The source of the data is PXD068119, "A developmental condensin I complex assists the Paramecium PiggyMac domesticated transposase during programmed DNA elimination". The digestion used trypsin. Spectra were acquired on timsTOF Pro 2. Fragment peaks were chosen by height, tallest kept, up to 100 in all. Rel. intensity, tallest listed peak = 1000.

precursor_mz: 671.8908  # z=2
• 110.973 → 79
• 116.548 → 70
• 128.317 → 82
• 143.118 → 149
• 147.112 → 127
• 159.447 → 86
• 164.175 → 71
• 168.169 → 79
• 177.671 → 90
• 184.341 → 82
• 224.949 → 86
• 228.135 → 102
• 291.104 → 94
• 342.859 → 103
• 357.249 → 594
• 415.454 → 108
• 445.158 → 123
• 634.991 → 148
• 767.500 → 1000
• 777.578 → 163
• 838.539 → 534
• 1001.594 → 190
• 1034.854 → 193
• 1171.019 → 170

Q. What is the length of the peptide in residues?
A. A total of 13 residues.

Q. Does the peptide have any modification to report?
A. Negative.

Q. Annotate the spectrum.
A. 147.112 y1, 357.249 y3, 767.500 y7, 838.539 y8, 1001.594 y9, 228.135 b3, 143.118 a2

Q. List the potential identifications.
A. VAGNYAPTVLPLK
Probability correct: 99%

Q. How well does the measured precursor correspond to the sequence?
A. Calculated m/z: 671.8901; error: +1.0 ppm.